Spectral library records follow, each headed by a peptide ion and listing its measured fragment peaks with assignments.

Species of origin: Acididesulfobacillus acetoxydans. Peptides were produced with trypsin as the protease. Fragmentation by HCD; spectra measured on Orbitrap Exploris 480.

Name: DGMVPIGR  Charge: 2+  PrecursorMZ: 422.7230
[104.053,472] [imm(M)]  [104.062,26]  [120.081,23]  [129.103,44]  [134.046,25]  [145.062,28] [a2]  [159.078,28]  [173.057,43] [b2]
[173.130,46]  [175.120,69] [y1]  [183.151,37] [internal PI-CO]  [203.123,40]  [211.147,26] [internal PI]  [221.643,84] [y4++]  [232.141,28] [y2]  [259.076,42]
[271.178,20] [y5++]  [276.104,53] [a3]  [298.647,25]  [304.098,281] [b3]  [345.228,20] [y3]  [369.227,39]  [374.199,18]  [402.212,36]
[403.165,18] [b4]  [408.212,67]  [408.551,20]  [425.255,43] [y4-NH3]  [430.742,19]  [442.199,29]  [442.279,1000] [y4]  [442.358,24]
[472.291,36]  [516.295,29]  [541.349,246] [y5]  [552.287,56]  [573.318,69]  [612.319,28]  [672.389,29] [y6]  [686.403,30]
Match confidence: almost certain, 99%

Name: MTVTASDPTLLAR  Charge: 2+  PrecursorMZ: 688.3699
[104.054,212] [imm(M)]  [120.082,269]  [129.103,473]  [136.076,132]  [156.078,135]  [160.080,125]  [173.094,231] [internal TA]  [173.130,150] [internal TV-CO]
[175.121,230] [y1]  [200.141,492]  [201.125,165] [internal TV]  [205.102,169] [a2]  [215.085,365] [b2-H2O]  [228.137,120]  [233.097,300] [b2]  [244.168,120]
[314.153,264] [b3-H2O]  [433.212,148] [b4]  [517.763,144]  [549.754,140]  [660.368,121]  [670.435,1000] [y6]  [679.855,229] [precursor-NH3++]  [766.408,140]
[770.654,140]  [785.461,211] [y7]  [787.420,134]  [820.101,336]  [820.429,350]  [820.761,353]  [841.434,132]  [841.766,201]
[842.102,152]  [871.507,209]  [872.496,886] [y8]  [943.528,531] [y9]  [1044.575,894] [y10]  [1099.643,163]  [1143.638,311] [y11]  [1144.658,125]
Match confidence: almost certain, 99%

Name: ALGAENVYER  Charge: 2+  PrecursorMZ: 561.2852
[101.071,275]  [102.056,86] [imm(E)]  [110.072,269]  [129.067,116]  [129.103,325]  [130.066,135]  [157.134,558] [a2]  [159.093,303]
[175.120,264] [y1]  [185.129,182] [b2]  [199.109,72]  [227.104,212]  [235.121,168]  [242.151,159] [b3]  [267.111,73]  [326.173,131]
[360.238,192]  [367.175,106]  [395.170,158]  [467.226,181] [y3]  [471.277,81]  [488.297,375]  [518.945,72]  [566.295,80] [y4]
[587.367,256]  [629.281,119]  [658.403,310]  [680.340,207] [y5]  [698.864,74]  [809.383,265] [y6]  [813.417,82]  [827.439,81]
[844.488,137]  [845.485,200]  [876.414,117]  [880.420,224] [y7]  [937.443,1000] [y8]  [941.473,66]  [942.471,84]  [944.547,78]
Match confidence: almost certain, 99%

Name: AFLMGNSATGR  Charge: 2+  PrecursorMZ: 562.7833
[104.053,73] [imm(M)]  [110.071,78]  [115.087,156]  [119.082,86]  [120.081,240] [imm(F)]  [129.103,236]  [136.076,289]  [143.082,123]
[175.120,95] [y1]  [191.119,475] [a2]  [200.140,98]  [217.138,124]  [219.114,579] [b2]  [249.160,72]  [328.209,65]  [332.198,277] [b3]
[333.194,75]  [404.227,82] [y4]  [491.259,113] [y5]  [554.820,65]  [596.354,76]  [605.301,141] [y6]  [608.853,172]  [637.805,72]
[645.304,58] [y7-NH3]  [652.682,97]  [662.325,1000] [y7]  [686.332,204]  [698.372,60]  [699.323,69]  [716.409,79]  [728.395,128]
[779.362,202]  [793.367,929] [y8]  [797.945,75]  [813.362,168]  [906.453,434] [y9]  [922.994,80]  [926.453,141]  [1089.508,95]
Match confidence: almost certain, 99%